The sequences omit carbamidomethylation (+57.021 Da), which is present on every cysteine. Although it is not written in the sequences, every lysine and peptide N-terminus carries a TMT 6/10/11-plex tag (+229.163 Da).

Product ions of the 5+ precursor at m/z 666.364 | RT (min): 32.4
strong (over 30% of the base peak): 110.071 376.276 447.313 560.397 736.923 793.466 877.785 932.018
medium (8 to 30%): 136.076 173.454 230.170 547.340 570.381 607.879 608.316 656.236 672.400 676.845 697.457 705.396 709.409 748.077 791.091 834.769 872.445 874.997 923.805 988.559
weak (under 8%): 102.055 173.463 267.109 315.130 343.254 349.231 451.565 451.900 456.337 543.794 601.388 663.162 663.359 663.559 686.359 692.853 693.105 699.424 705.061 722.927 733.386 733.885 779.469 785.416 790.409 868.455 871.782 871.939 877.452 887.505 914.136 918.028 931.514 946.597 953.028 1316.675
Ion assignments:
mz,ion
376.276,y1
447.313,y2
560.397,y3
697.457,y4
349.231,y4++
543.794,y7++
608.316,y8++
676.845,y9++
451.565,y9+++
733.386,y10++
790.409,y11++
871.939,y12++
343.254,b1
456.337,b2
570.381,b3
699.424,b4
607.879,b7++
672.400,b8++
736.923,b9++
793.466,b10++
874.997,b11++
932.018,b12++
988.559,b13++
705.061,b14+++
748.077,b15+++
791.091,b16+++
834.769,b17+++
877.785,b18+++
267.109,int HE
102.055,imm(E)
110.071,imm(H)
136.076,imm(Y)
230.170,whole tag
451.900,y9+++ iso1
705.396,b14+++ iso1
733.885,y10++ iso1
Top candidate: LLNESAKEELYNLHEEMEHLAK, 99%
Elemental formula: C139[13C]12H242N33[15N]3O45S | Calculated mass: 3326.7789 Da | Explained intensity: 78% | Bond coverage: 19 of 21 | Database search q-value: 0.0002 | From protein: Dynein axonemal heavy chain 10 (DNAH10, Q8IVF4) | Position in protein: 1072-1093 | Observed mass: 3326.784 Da

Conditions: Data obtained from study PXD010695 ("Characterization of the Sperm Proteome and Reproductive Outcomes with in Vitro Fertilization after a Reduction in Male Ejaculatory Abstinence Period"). Species: Homo sapiens. The sample: material: sperm from semen; clinical group: normal. Protease: trypsin. Fragmentation by HCD; spectra measured on Orbitrap Fusion.